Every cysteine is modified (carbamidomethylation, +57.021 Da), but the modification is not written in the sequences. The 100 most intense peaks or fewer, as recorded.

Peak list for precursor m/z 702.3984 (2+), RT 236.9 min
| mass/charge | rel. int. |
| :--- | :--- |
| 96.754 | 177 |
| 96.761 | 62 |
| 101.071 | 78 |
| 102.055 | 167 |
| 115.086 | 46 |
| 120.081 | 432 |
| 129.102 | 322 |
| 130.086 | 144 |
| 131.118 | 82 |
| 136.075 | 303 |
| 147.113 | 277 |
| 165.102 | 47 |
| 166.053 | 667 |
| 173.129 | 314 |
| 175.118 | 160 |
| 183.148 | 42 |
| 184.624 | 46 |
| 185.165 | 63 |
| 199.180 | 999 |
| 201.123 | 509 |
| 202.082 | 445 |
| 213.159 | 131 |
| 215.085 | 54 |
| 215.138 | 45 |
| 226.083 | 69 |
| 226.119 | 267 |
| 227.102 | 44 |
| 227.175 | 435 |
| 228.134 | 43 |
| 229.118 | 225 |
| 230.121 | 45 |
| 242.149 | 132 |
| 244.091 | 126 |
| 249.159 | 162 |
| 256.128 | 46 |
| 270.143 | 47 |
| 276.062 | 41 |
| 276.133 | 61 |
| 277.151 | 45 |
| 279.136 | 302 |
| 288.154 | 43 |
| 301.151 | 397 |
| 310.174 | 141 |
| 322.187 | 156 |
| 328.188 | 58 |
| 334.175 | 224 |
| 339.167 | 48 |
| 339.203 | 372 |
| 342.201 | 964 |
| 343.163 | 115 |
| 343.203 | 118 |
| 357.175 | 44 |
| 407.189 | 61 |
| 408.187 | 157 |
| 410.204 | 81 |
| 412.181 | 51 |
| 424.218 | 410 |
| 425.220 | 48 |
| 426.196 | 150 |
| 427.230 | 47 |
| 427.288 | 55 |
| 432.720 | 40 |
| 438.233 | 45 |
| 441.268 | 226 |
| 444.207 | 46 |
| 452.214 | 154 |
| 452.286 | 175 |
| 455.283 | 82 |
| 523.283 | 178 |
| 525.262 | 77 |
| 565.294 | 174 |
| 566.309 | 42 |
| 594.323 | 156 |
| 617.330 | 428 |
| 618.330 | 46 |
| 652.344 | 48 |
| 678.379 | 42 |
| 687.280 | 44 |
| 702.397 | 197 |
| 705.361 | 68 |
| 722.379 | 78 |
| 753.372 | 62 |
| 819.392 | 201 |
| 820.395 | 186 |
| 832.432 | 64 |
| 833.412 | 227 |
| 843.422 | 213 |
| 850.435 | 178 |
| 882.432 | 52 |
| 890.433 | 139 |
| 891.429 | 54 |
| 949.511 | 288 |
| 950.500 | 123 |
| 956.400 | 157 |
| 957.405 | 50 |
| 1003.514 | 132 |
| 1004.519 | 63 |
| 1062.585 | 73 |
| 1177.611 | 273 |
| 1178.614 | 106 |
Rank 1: ILDLVQQAVNYK
ID confidence: confident
Mods: none
Calculated monoisotopic mass: 1402.7820 Da
Explained intensity: 40%
Bond coverage: 10 of 11
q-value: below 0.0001
Precursor neutral mass: 1402.782 Da
Fragment annotation: immonium Q 101.07, y1-H2O 129.10, y1-NH3 130.09, immonium Y 136.08, y1 147.11, a2 199.18, b2 227.18, y2 310.17, internal-DLV 328.19, b3 342.20, b3 isotope 343.20, y3-NH3 407.19, y3 424.22, y3 isotope 425.22, internal-VQQA 427.23, a4 427.29, internal-LDLV 441.27, b4 455.28, y4 523.28, y5 594.32, p++ 702.40, y6-NH3 705.36, y6 722.38, y7-NH3 833.41, y7 850.44, y8 949.51, y9 1062.59, y10 1177.61, y10 isotope 1178.61
Apparently also in the isolation window: SNVVLAPLGDDFR/2 at m/z 701.87, with y1 175.12, b2 202.08, b3 301.15, y2 322.19, y7 819.39, y8 890.43, y9 1003.51

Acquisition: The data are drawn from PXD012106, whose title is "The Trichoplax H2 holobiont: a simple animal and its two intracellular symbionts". Species of origin: Trichoplax sp. H2. Sample details: material: whole animals. Enzyme: trypsin. Instrument: Q Exactive (fragmentation by HCD).